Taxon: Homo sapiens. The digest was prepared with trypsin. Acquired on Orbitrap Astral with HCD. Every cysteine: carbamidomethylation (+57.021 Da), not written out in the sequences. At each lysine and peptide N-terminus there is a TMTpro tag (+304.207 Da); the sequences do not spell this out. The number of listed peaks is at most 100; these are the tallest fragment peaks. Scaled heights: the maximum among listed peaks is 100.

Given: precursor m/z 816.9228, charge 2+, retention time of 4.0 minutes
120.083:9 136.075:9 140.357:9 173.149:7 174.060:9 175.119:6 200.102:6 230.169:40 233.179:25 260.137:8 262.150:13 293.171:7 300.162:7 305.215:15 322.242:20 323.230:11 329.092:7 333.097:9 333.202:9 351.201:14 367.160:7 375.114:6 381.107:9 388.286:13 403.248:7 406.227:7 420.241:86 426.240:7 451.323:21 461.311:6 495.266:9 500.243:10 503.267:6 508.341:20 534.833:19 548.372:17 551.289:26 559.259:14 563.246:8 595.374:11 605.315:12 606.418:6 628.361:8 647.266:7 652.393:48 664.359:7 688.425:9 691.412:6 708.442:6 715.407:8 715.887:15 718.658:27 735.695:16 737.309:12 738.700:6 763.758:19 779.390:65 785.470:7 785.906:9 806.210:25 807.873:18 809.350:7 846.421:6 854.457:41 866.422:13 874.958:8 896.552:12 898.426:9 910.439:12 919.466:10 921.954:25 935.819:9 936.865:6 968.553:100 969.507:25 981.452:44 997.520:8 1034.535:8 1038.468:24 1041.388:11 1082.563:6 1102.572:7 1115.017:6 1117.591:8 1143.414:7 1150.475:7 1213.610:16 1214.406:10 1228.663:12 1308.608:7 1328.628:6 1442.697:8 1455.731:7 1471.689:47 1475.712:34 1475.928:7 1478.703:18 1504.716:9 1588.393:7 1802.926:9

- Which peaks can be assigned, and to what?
  y1 +K: 451.323
y2 +G: 508.341
y3 +S: 595.374
y4 +G: 652.393
y6 +SD: 854.457
y8 +LD: 1082.563
y9 +M: 1213.610
b1 +D: 420.241
b2 +M: 551.289
b3 +L: 664.359
b4 +D: 779.390
b5 +S: 866.422
b6 +D: 981.452
b7 +G: 1038.468
internal DSDG: 375.114
whole tag: 305.215

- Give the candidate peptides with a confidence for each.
  DMLDSDGSGK
Confidence in the match: secure, 99%
Lower-ranked matches: none